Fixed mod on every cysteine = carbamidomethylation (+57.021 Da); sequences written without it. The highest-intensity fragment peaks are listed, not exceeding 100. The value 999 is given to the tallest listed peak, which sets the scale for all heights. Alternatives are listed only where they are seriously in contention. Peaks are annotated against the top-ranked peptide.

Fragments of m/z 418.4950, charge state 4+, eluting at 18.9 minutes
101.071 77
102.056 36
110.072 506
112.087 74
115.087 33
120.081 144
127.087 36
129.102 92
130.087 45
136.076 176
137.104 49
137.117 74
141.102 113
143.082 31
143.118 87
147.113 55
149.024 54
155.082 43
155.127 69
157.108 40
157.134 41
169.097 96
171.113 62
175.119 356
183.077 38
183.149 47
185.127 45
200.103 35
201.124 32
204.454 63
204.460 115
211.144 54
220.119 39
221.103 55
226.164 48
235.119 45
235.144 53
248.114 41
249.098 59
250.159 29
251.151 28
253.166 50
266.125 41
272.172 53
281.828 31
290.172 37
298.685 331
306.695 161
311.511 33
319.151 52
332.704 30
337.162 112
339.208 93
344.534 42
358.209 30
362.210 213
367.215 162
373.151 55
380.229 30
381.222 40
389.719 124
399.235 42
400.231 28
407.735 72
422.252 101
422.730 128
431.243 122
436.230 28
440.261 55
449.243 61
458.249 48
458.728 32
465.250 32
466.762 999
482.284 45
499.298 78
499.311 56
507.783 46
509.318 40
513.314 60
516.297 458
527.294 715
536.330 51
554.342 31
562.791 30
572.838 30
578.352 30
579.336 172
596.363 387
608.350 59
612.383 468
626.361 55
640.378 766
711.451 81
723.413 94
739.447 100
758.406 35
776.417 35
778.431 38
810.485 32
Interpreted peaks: 175.119 y1; 499.311 y4; 250.159 y4++; 596.363 y5; 298.685 y5++; 367.215 y6++; 431.243 y7++; 466.762 y8++; 311.511 y8+++; 516.297 y9++; 344.534 y9+++; 572.838 y10++; 399.235 b3; 527.294 b5; 640.378 b6; 739.447 b7; 810.485 b8; 157.108 y1-H2O; 482.284 y4-NH3; 579.336 y5-NH3; 290.172 y5-NH3++; 422.730 y7-NH3++; 458.249 y8-NH3++; 507.783 y9-NH3++; 253.166 b2-NH3; 127.087 b2-NH3++; 381.222 b3-H2O; 499.298 a5; 612.383 a6; 711.451 a7; 141.102 internal PA-CO; 143.118 internal GL-CO; 169.097 internal PA; 171.113 internal GL; 200.103 internal AQ; 235.119 internal HP; 266.125 internal QH; 337.162 internal AQH; 422.252 internal PPAR; 436.230 internal VAQH; 101.071 imm Q; 102.056 imm E; 110.072 imm H; 112.087 imm R-NH3
Ranked matches:
1. LREAGLVAQHPPARR [99%]
Modifications: none
Calculated mass: 1669.9489 Da
Matched intensity: 69%
Cleavages seen: 9 of 14
Source protein: Protein cholesin (CHLSN, Q9BRJ6)
Residues: 82-96
Neutral mass: 1669.951 Da
Stretches of unproven order: L1-E3, A4-G5, P12-R14

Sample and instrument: The sample was taken from Homo sapiens. Conditions of this sample: strain: HEK293; material: cells; method: SILAC labelling; fraction: 06. The digestion used trypsin. Tandem mass spectra were obtained by HCD.